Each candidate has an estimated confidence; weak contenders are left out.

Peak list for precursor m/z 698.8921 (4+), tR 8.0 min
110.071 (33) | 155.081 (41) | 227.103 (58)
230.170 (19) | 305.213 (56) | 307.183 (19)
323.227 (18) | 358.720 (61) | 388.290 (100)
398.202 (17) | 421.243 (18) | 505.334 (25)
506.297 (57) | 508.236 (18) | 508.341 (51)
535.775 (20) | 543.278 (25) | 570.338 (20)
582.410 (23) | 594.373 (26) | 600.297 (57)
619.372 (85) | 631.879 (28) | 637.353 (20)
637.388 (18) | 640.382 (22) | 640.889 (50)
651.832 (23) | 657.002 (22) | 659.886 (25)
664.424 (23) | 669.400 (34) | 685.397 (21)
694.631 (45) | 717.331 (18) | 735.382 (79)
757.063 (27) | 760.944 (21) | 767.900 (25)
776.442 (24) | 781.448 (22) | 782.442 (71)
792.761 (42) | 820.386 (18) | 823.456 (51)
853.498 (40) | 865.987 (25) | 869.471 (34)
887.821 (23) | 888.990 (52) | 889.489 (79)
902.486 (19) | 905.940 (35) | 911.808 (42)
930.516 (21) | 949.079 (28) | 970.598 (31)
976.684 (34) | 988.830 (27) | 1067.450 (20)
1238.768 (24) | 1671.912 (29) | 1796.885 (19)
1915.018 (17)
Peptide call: [+304.2071]-VESDLK[+304.2071]GPEVDIEGPE[-18.0106]GK[+304.2071] (0.50); [+304.2071]-VESDLK[+304.2071]GPEVDIE[-18.0106]GPEGK[+304.2071] (0.35)
Positional isomers that this scan does not fully resolve.
Protein: Neuroblast differentiation-associated protein AHNAK (AHNAK, Q09666)
Peak assignments under the best match:
619.37 y3
735.38 b4
889.49 b11^2
782.44 b9^2
358.72 y4^2
305.21 cleaved tag
508.34 y2
823.46 b10-NH3^2
640.89 b6^2
694.63 prec-NH3^4
669.40 b7^2
631.88 b6-H2O^2
505.33 a2
902.49 y6

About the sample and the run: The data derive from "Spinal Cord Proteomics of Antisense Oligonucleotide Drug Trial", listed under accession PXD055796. The sample was taken from Homo sapiens. Recorded for this sample: run type: fraction series; material: spinal cord tissue; extract: high-pH reversed-phase peptide fraction; fraction: 60. Proteolysis: trypsin. The mass spectrometer used was Orbitrap Astral, with HCD as the fragmentation method.